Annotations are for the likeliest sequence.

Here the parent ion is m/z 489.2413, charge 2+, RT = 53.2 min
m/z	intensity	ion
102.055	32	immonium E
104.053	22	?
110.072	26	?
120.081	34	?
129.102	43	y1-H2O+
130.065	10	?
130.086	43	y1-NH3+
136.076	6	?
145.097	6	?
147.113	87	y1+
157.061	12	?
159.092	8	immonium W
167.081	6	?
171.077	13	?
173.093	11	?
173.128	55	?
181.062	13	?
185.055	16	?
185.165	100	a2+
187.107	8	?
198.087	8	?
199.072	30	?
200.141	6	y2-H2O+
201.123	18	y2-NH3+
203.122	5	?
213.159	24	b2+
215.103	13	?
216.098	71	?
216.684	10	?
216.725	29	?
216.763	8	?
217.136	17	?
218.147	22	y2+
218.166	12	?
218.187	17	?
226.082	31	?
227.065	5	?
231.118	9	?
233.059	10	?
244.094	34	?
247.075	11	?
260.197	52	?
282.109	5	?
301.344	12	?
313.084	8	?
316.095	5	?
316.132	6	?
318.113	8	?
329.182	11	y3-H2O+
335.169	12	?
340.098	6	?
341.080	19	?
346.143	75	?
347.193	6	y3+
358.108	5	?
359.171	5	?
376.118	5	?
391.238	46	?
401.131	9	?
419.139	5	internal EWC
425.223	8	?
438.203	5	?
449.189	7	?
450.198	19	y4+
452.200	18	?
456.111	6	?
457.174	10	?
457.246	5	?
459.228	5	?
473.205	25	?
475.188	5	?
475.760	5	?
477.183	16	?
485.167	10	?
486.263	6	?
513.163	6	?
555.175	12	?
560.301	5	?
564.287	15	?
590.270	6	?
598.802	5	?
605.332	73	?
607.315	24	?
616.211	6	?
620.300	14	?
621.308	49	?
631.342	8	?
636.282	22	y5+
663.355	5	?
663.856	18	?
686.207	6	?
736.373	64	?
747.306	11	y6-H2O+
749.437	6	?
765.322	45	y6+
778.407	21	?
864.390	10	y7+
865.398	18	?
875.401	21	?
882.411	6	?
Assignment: LVEWCEAK
Posterior probability: 0.99
Other candidates: none
Calculated mass: 976.4688 Da | Error: -0.8 ppm | Backbone bonds with an ion: 7 of 7 | Precursor neutral mass: 976.468 Da | Residues whose order the peaks leave open: none

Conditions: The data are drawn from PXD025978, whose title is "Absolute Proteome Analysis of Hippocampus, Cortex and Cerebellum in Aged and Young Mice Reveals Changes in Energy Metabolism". The sample under study is from Mus musculus. Sample conditions: strain: C57BL/10J; extract: SDS lysate, MED FASP LysC and trypsin digest. Proteins were cut into peptides with trypsin. These are HCD spectra acquired on Q Exactive HF.